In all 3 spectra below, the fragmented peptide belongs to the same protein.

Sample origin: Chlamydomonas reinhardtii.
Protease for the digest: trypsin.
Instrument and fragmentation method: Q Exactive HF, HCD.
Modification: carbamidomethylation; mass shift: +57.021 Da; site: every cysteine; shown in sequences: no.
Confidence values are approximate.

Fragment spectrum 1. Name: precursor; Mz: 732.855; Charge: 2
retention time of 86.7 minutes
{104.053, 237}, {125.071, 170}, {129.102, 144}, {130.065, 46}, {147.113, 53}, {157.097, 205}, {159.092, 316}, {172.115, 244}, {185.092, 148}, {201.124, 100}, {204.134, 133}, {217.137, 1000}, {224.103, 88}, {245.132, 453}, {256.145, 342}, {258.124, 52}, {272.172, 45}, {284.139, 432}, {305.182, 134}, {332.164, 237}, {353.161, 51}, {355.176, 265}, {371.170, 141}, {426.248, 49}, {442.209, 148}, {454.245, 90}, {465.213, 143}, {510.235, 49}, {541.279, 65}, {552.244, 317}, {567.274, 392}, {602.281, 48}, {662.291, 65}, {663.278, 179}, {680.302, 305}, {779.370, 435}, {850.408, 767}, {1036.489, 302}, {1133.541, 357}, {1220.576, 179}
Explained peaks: y1 (147.113) | y2 (204.134) | y3 (305.182) | y4 (465.213) | y5 (552.244) | y6 (680.302) | y7 (779.370) | y8 (850.408) | y9 (1036.489) | y10 (1133.541) | y10²⁺ (567.274) | y11 (1220.576) | b2 (245.132) | b3 (332.164) | y1-H2O (129.102) | y6-H2O (662.291) | y6-NH3 (663.278) | y9-NH3²⁺ (510.235) | y11-NH3²⁺ (602.281) | a2 (217.137) | internal SP-CO (157.097) | internal SP (185.092) | internal LS (201.124) | internal PW-CO (256.145) | internal WA (258.124) | internal PW (284.139) | internal SPW-H2O (353.161) | internal PWA (355.176) | internal SPW (371.170) | internal SPWA (442.209) | internal PWAV (454.245) | M immonium (104.053) | W immonium (159.092)
Candidate: MLSPWAVQSCTGK - near certain

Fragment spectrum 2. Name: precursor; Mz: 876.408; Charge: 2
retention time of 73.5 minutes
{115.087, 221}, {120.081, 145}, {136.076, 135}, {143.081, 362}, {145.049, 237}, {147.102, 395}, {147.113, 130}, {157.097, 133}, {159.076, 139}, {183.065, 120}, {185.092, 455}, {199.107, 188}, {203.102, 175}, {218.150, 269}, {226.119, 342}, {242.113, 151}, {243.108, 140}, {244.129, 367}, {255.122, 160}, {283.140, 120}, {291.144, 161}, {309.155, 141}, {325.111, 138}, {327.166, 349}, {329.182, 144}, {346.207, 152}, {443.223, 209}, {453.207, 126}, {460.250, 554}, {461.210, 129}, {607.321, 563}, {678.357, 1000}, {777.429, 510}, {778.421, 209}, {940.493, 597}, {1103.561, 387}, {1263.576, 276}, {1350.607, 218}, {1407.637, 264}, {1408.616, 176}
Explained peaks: y1 (147.113) | y2 (218.150) | y3 (346.207) | y4 (460.250) | y5 (607.321) | y6 (678.357) | y7 (777.429) | y8 (940.493) | y9 (1103.561) | y10 (1263.576) | y11 (1350.607) | y12 (1407.637) | b2 (143.081) | b3 (244.129) | y3-NH3 (329.182) | y4-NH3 (443.223) | b3-H2O (226.119) | b4-H2O (327.166) | a2 (115.087) | internal TG (159.076) | internal TT-H2O (185.092) | internal TT (203.102) | internal NQ (243.108) | F immonium (120.081) | Y immonium (136.076)
Candidate: AATTGSCYYVAFNQAK - near certain

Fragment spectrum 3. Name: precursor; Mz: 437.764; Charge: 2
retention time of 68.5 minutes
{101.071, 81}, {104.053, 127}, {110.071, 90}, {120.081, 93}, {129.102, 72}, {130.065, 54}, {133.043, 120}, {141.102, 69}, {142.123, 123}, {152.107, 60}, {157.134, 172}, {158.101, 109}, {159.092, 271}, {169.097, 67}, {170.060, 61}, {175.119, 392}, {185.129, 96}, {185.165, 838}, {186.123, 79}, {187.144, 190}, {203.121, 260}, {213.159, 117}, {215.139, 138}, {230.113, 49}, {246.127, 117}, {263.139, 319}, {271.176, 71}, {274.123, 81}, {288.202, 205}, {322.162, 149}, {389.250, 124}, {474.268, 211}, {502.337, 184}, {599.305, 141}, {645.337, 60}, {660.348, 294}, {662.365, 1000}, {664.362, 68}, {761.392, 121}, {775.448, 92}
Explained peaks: y1 (175.119) | y2 (288.202) | y3 (389.250) | y4 (502.337) | y5 (662.365) | y6 (775.448) | b2 (213.159) | y2-NH3 (271.176) | y5-NH3 (645.337) | a2 (185.165) | internal LT-CO (187.144) | internal LT (215.139) | internal IC-CO (246.127) | internal IC (274.123) | C(cam) immonium (133.043)
Candidate: VICLTLR - near certain

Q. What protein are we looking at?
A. Pherophorin domain-containing protein (CHLRE_17g710300v5, A0A2K3CPL3).

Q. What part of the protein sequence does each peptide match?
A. MLSPWAVQSCTGK (346-358), VICLTLR (637-643), AATTGSCYYVAFNQAK (732-747).

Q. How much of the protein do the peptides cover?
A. Out of 763 residues, 36; that is 5%.